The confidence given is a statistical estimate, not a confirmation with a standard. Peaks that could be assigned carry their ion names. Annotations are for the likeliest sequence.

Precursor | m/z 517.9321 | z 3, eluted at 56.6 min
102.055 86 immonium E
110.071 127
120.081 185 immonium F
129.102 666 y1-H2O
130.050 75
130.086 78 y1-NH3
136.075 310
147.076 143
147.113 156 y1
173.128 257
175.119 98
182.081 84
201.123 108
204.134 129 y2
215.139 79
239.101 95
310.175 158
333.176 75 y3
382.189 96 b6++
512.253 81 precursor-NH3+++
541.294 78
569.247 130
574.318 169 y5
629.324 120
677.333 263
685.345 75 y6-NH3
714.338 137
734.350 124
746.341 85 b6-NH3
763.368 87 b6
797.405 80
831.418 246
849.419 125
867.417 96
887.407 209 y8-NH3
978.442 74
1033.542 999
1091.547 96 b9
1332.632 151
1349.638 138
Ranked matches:
1. KRDFTDSQLQEGK: very high, 99%
Modifications: none
Elemental formula: C65H106N20O24
Monoisotopic mass: 1550.7689 Da
Precursor mass error: +3.6 ppm
Intensity explained: 35%
Bonds covered: 6 of 12
Order taken from the database: K1-D6, S7-Q8

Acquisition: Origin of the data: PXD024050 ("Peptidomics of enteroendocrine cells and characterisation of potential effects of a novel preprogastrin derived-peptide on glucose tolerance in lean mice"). Species of origin: Mus musculus. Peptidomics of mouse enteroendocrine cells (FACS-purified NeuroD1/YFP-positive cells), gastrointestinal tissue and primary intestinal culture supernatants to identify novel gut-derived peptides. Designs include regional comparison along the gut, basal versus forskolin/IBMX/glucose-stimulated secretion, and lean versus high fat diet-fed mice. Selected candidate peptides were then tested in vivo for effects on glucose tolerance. There was no protease digestion in this experiment. The mass spectrometer was Q Exactive.